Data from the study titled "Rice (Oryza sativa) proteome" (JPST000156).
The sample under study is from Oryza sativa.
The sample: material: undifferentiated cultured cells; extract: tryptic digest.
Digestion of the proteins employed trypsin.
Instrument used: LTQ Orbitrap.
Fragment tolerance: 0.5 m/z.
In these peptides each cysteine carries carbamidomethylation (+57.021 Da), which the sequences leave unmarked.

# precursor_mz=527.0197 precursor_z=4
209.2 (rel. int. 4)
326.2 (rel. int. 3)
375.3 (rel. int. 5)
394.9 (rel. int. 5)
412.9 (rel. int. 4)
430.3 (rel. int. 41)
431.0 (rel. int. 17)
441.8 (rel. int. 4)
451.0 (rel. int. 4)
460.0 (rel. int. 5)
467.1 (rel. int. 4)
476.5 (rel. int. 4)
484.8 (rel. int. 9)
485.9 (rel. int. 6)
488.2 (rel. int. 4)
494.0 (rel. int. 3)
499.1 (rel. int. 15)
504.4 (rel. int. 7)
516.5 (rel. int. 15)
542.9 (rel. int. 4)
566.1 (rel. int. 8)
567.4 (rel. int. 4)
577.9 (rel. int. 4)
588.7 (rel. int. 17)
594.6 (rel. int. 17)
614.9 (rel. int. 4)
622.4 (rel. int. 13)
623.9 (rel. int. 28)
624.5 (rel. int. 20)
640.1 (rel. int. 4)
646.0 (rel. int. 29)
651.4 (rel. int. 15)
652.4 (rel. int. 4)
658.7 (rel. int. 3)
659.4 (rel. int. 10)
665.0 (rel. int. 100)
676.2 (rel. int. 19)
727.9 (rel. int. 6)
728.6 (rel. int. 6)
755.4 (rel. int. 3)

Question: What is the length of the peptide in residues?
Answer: Length: 19 residues.

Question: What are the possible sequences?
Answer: LGATHFKYGVGDAHFEVTR
Conf.: secure, 99%
Close rivals: none in contention

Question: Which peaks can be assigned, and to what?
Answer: y18^3 = 665.0, y7^2 = 430.3, y17^3 = 646.0, b12^2 = 623.9, y12^2 = 676.2, y11^2 = 594.6, y15^3 = 588.7, y9^2 = 516.5, y5 = 651.4, y16^3 = 622.4, b13^2 = 659.4, y4 = 504.4, y3 = 375.3, y5 13C = 652.4, b7 = 755.4

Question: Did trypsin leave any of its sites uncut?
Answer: The missed-cleavage count is 1, with no cut after K7.

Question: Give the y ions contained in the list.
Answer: y3, y4, y5, y7, y9, y11, y12, y15, y16, y17 and y18.